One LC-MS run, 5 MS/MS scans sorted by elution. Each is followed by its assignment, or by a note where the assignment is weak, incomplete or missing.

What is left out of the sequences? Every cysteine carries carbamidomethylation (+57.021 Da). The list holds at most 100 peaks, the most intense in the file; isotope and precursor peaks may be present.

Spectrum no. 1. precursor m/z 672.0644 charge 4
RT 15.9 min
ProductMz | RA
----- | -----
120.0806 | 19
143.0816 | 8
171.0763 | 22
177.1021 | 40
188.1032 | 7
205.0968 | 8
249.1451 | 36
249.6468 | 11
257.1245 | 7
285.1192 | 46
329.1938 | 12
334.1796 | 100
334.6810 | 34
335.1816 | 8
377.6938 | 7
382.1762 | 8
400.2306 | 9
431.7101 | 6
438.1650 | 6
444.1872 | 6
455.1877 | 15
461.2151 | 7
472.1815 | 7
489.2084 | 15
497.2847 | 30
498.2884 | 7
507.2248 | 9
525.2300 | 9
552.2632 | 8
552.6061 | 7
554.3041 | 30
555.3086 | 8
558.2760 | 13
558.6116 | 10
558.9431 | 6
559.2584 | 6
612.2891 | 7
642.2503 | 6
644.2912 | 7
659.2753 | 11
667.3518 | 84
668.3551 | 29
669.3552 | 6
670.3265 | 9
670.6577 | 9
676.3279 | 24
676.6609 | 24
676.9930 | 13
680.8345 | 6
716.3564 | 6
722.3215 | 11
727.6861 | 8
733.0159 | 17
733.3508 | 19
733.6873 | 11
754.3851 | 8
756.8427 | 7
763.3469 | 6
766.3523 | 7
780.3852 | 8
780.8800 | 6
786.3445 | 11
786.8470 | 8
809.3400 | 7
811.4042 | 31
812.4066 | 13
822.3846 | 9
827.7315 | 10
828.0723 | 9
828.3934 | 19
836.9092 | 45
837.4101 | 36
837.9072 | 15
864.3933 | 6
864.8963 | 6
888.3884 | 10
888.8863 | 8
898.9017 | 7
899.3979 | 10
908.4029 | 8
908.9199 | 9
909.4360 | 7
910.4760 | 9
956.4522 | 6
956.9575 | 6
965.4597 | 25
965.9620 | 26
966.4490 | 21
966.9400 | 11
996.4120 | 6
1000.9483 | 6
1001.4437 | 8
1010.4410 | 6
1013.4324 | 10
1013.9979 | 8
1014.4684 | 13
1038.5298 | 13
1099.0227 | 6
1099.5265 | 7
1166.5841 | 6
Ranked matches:
1) GFP[Oxidation]GNP[Oxidation]GPP[Oxidation]GSP[Oxidation]GAAGHQGAVGSP[Oxidation]GPAGPR (prob. 0.70)
2) another sequence or form (prob. 0.30)
Peaks accounted for:
120.08  Imm-F
143.08  internal-AA
171.08  internal-P[Oxidation]G
177.10  a2
205.10  b2
249.15  y5++
249.65  y5++ isotope
257.12  internal-QGA
285.12  internal-P[Oxidation]GN
329.19  y3
334.18  y7++
334.68  y7++ isotope
335.18  y7++ 2nd isotope
377.69  y8++
400.23  y4
455.19  internal-P[Oxidation]GNP[Oxidation]G
461.22  a5
472.18  b5-NH3
489.21  b5
497.28  y5
498.29  y5 isotope
525.23  internal-P[Oxidation]GPP[Oxidation]GS
554.30  y6
555.31  y6 isotope
558.28  y19+++
558.61  y19+++ isotope
558.94  y19+++ 2nd isotope
642.25  b7-NH3
659.28  b7
667.35  y7
668.36  y7 isotope
669.36  y7 2nd isotope
676.33  y23+++
676.66  y23+++ isotope
676.99  y23+++ 2nd isotope
680.83  y15++
716.36  y16++
733.02  y25+++
733.35  y25+++ isotope
733.69  y25+++ 2nd isotope
754.39  y8
780.39  y18++
780.88  y18++ isotope
811.40  y9
812.41  y9 isotope
828.39  y19-NH3++
836.91  y19++
837.41  y19++ isotope
837.91  y19++ 2nd isotope
888.39  b20++
888.89  b20++ isotope
910.48  y10
956.45  y22-H2O++
956.96  y22-H2O++ isotope
965.46  y22++
965.96  y22++ isotope
996.41  b11-NH3
1000.95  b23-H2O++
1001.44  b23-H2O++ isotope
1013.43  b11
1014.00  y23++
1038.53  y12
1099.02  y25++
1099.53  y25++ isotope
1166.58  y13

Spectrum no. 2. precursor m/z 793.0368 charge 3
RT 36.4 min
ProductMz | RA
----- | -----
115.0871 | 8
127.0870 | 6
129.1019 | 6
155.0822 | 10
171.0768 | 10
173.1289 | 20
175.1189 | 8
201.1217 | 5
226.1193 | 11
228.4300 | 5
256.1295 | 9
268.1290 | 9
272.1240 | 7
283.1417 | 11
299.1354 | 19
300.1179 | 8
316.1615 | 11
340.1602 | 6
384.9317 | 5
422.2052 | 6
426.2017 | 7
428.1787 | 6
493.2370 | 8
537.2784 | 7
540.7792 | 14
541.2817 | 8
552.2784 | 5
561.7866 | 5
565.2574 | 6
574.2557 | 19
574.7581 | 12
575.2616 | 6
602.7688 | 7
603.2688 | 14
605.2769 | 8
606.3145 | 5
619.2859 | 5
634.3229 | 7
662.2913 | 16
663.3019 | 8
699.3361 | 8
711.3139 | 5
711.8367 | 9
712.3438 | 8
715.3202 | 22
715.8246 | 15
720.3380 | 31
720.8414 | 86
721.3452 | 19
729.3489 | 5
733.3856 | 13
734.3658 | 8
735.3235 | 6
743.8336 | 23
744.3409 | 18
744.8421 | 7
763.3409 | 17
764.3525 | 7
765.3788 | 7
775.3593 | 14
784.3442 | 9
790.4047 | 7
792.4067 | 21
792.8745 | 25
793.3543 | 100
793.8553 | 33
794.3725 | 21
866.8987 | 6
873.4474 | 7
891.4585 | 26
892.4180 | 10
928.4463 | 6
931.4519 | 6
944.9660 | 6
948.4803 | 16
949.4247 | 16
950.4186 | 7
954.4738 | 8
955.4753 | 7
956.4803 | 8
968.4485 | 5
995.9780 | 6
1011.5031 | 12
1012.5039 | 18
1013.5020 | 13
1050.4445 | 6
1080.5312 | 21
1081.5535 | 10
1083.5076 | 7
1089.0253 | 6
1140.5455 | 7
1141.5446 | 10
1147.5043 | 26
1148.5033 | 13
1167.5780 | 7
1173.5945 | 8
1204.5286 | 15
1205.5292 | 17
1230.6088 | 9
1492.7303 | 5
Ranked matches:
1) TGPP[Oxidation]GPP[Oxidation]GVVGPQGPTGETGPM[Oxidation]GER (prob. 0.20)
2) TGPP[Oxidation]GPP[Oxidation]GVVGPQGPTGETGP[Oxidation]MGER (prob. 0.10)
3) another sequence or form (prob. 0.70)
Peaks accounted for (top candidate):
175.12  y1
256.13  b3
268.13  internal-GPP[Oxidation]
283.14  internal-GPQ
340.16  internal-GPQG
426.20  b5
565.26  y11-H2O++
574.26  y11++
574.76  y11++ isotope
575.26  y11++ 2nd isotope
602.77  y12++
605.28  y5
662.29  y6
711.84  y15-CH4SO++
712.34  y15-CH4SO++ isotope
715.32  y14++
715.82  y14++ isotope
735.32  y15-NH3++
743.83  y15++
744.34  y15++ isotope
744.84  y15++ 2nd isotope
763.34  y7
873.45  b10-H2O
891.46  b10
948.48  b11
995.98  y21-H2O++
1050.44  y10
1083.51  y11-CH4SO
1147.50  y11
1148.50  y11 isotope
1173.59  b13
1204.53  y12
1205.53  y12 isotope
1230.61  b14

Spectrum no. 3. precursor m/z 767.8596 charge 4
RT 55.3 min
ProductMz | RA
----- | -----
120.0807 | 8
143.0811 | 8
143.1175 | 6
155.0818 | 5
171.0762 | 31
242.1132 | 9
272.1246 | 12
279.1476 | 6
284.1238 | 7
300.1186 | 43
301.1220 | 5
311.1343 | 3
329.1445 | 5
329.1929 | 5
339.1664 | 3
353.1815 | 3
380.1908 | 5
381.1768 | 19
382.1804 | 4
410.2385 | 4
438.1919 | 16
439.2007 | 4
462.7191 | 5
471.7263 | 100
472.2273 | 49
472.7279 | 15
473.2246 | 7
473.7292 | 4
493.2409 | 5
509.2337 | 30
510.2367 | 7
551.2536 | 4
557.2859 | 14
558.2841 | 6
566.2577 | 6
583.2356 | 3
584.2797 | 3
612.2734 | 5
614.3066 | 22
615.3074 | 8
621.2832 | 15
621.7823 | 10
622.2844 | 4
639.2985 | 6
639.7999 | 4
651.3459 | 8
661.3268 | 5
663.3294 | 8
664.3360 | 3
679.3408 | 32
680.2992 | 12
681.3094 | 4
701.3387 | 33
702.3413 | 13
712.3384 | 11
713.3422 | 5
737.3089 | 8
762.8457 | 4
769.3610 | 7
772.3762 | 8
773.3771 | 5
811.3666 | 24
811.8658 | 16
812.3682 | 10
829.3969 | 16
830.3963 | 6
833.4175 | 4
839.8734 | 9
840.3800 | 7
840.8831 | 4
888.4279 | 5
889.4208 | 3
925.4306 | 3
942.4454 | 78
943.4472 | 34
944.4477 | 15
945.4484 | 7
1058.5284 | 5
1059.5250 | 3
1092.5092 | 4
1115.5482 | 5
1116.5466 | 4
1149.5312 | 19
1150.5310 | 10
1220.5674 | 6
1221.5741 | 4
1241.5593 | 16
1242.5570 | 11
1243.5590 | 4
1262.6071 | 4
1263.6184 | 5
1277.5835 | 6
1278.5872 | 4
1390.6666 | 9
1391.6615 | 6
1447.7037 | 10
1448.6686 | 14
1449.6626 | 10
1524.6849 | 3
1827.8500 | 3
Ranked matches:
1) GLP[Oxidation]GPP[Oxidation]GAPGPQGFQGPPGEP[Oxidation]GEP[Oxidation]GASGPMGPR (prob. 0.70)
2) another sequence or form (prob. 0.30)
Peaks accounted for:
120.08  Imm-F
143.08  internal-P[Oxidation]G-CO
143.12  a2
155.08  internal-GP
171.08  internal-P[Oxidation]G
242.11  internal-P[Oxidation]GA
279.15  y5++
284.12  internal-PGE
300.12  internal-GEP[Oxidation]
301.12  internal-GEP[Oxidation] isotope
329.14  internal-P[Oxidation]GAS
329.19  y3
339.17  internal-PP[Oxidation]GA
380.19  internal-PGPQ
381.18  internal-P[Oxidation]GPP[Oxidation]
382.18  internal-P[Oxidation]GPP[Oxidation] isotope
462.72  y10-H2O++
471.73  y10++
472.23  y10++ isotope
472.73  y10++ 2nd isotope
493.24  internal-PP[Oxidation]GAPG
509.23  internal-P[Oxidation]GPP[Oxidation]GA
510.24  internal-P[Oxidation]GPP[Oxidation]GA isotope
557.29  y5
558.28  y5 isotope
583.24  internal-PGEP[Oxidation]GE
584.28  internal-PGPQGF
612.27  y13-H2O++
614.31  y6
615.31  y6 isotope
621.28  y13++
621.78  y13++ isotope
622.28  y13++ 2nd isotope
651.35  a8
661.33  b8-H2O
679.34  b8
701.34  y7
702.34  y7 isotope
762.85  y16++
772.38  y8
773.38  y8 isotope
811.37  y17++
811.87  y17++ isotope
812.37  y17++ 2nd isotope
829.40  y9
830.40  y9 isotope
833.42  b10
839.87  y18++
840.38  y18++ isotope
840.88  y18++ 2nd isotope
925.43  y10-NH3
942.45  y10
943.45  y10 isotope
944.45  y10 2nd isotope
945.45  y10 3rd isotope
1058.53  b12
1059.53  b12 isotope
1115.55  b13
1116.55  b13 isotope
1241.56  y13
1242.56  y13 isotope
1243.56  y13 2nd isotope
1262.61  b14
1263.62  b14 isotope
1390.67  b15
1391.66  b15 isotope
1447.70  b16
1524.68  y16
1827.85  b20

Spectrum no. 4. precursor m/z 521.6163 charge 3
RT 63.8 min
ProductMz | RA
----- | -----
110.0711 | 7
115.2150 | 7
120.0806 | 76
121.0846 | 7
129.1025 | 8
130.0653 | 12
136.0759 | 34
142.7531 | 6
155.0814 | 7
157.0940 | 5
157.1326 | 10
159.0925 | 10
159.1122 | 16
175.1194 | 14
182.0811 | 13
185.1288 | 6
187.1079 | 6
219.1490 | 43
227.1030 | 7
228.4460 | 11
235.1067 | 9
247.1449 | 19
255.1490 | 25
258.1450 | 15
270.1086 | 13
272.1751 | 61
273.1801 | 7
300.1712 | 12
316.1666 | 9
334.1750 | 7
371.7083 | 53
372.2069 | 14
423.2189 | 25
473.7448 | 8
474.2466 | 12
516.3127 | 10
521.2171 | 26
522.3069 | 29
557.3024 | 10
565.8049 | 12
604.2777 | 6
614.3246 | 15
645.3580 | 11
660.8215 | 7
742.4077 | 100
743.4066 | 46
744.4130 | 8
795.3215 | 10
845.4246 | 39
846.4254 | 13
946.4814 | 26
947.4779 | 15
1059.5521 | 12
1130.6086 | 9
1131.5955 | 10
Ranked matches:
1) VFSVAITPD[Dehydrated]HLEPR (prob. 0.50)
2) VFSVAITPDHLE[Dehydrated]PR (prob. 0.40)
3) another sequence or form (prob. 0.10)
Peaks accounted for (top candidate):
110.07  Imm-H
120.08  Imm-F
121.08  Imm-F isotope
157.13  internal-AI-CO
159.11  internal-SV-CO
175.12  y1
185.13  internal-AI
187.11  internal-SV
219.15  a2
227.10  internal-EP
235.11  internal-FS
247.14  b2
255.15  y2-NH3
258.15  internal-SVA
272.18  y2
273.18  y2 isotope
316.17  b3-H2O
334.18  b3
423.22  y7++
473.74  y8++
565.80  y10++
845.42  y7
846.43  y7 isotope
946.48  y8
947.48  y8 isotope
1059.55  y9
1130.61  y10

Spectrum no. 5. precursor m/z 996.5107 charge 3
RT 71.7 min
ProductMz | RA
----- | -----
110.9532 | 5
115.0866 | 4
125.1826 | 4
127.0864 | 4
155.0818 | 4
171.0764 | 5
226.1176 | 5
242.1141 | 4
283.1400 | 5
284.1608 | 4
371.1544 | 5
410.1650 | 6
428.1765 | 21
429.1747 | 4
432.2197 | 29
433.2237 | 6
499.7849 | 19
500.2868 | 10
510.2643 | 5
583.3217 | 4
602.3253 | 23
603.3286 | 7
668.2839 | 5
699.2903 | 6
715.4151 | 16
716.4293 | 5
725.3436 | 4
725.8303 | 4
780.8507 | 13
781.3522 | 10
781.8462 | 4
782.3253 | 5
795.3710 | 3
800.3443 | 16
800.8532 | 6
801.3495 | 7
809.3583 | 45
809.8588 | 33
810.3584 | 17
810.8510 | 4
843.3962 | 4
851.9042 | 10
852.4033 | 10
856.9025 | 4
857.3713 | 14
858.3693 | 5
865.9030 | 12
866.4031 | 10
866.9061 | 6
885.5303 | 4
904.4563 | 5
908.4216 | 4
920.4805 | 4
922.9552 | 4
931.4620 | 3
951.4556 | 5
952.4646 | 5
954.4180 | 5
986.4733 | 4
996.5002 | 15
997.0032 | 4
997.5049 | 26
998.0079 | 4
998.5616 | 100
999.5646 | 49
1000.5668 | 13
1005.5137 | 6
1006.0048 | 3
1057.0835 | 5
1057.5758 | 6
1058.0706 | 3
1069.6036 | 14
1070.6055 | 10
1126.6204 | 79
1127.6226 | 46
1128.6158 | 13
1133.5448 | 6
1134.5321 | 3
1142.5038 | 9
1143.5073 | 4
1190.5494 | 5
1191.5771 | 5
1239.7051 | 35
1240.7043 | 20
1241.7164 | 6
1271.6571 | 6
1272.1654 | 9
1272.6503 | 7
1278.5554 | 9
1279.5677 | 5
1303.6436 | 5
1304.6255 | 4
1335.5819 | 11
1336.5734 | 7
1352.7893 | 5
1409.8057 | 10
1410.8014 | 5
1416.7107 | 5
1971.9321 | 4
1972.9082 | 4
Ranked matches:
1) GPSGEP[Oxidation]GTTGPP[Oxidation]GTAGPQGLLGAP[Oxidation]GILGLP[Oxidation]GSR (prob. 0.70)
2) another sequence or form (prob. 0.30)
Peaks accounted for:
127.09  a2
155.08  b2
171.08  internal-P[Oxidation]G
226.12  internal-PQ
242.11  b3
283.14  internal-GPQ
284.16  internal-P[Oxidation]GI
371.15  internal-PSGE
410.17  b5-H2O
428.18  b5
432.22  y4
433.22  y4 isotope
499.78  y10++
500.29  y10++ isotope
602.33  y6
603.33  y6 isotope
699.29  b8
715.42  y7
782.33  b9-H2O
800.34  b9
801.35  b9 isotope
857.37  b10
858.37  b10 isotope
885.53  y9
954.42  b11
996.50  prec+++
998.56  y10
999.56  y10 isotope
1000.57  y10 2nd isotope
1057.08  y23-H2O++
1057.58  y23-H2O++ isotope
1058.07  y23-H2O++ 2nd isotope
1069.60  y11
1070.61  y11 isotope
1126.62  y12
1127.62  y12 isotope
1239.71  y13
1240.70  y13 isotope
1241.72  y13 2nd isotope
1271.66  y28-H2O++
1272.17  y28-H2O++ isotope
1278.56  b15-H2O
1279.57  b15-H2O isotope
1335.58  b16-H2O
1352.79  y14
1409.81  y15
1410.80  y15 isotope
1971.93  b23-H2O
1972.91  b23-NH3

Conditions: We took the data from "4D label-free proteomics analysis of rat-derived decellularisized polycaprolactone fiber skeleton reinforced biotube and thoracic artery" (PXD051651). The analysed material came from Rattus norvegicus. Decellularized scaffolds trypsin-digested; peptides separated on EASY-nLC 1000 nano-UHPLC, NSI ionization, analysed label-free (4D) on Orbitrap Exploris 480. Recorded for this sample: material: decellularized polycaprolactone fiber reinforced biotube. Digestion protease: trypsin. Fragmentation used: HCD.